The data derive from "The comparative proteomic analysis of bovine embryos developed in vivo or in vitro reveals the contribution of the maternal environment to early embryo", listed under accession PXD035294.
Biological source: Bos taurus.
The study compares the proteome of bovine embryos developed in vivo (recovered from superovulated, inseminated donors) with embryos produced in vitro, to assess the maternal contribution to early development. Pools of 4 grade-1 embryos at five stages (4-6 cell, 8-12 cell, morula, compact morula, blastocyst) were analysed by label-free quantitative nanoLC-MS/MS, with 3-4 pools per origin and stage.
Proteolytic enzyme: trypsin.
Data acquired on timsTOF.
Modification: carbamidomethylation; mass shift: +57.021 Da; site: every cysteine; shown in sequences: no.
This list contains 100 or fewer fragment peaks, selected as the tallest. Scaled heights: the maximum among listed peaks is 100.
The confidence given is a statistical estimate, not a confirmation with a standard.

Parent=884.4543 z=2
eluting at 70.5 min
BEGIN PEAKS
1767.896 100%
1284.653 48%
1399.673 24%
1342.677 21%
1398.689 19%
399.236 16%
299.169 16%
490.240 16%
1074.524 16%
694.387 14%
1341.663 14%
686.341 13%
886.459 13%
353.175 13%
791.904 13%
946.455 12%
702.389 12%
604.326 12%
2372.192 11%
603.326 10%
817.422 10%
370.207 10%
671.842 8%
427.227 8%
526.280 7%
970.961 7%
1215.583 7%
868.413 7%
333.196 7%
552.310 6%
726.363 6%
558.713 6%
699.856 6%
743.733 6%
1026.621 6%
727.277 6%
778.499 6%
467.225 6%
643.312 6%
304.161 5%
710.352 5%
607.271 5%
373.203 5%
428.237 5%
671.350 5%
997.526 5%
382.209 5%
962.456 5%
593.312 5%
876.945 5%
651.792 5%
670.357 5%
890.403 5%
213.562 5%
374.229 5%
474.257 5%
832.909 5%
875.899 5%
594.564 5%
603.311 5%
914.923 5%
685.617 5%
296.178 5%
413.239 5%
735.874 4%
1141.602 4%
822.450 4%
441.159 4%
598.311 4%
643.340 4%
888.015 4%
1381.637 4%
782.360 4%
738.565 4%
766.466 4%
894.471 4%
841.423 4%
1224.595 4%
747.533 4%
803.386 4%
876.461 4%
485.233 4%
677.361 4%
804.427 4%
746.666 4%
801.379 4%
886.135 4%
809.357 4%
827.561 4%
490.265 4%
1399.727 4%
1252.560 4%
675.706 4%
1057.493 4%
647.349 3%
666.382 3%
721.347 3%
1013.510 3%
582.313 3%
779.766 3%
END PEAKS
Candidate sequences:
1) GQLAGGPIQEDVLWER: confident
Molecular formula: C78H122N22O25; Matched intensity: 51%; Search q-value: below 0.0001; Protein match: Cysteine--tRNA ligase, mitochondrial (CARS2, Q2KIF8); Position in protein: 375-390; Organism: Bos taurus; Precursor neutral mass: 1766.894 Da
Fragment annotation: 304.161 y(2), 490.240 y(3), 603.326 y(4), 702.389 y(5), 817.422 y(6), 946.455 y(7), 1074.524 y(8), 1284.653 y(10), 1341.663 y(11), 671.350 y(11) 2+, 1398.689 y(12), 699.856 y(12) 2+, 791.904 y(14) 2+, 299.169 b(3), 370.207 b(4), 427.227 b(5), 694.387 b(8), 822.450 b(9), 1057.493 y(8)-NH3, 726.363 y(13)-H2O 2+, 353.175 b(4)-NH3, 467.225 b(6)-NH3, 677.361 b(8)-NH3, 804.427 b(9)-H2O, 399.236 a(5), 1767.896 p, 1342.677 y(11) M+1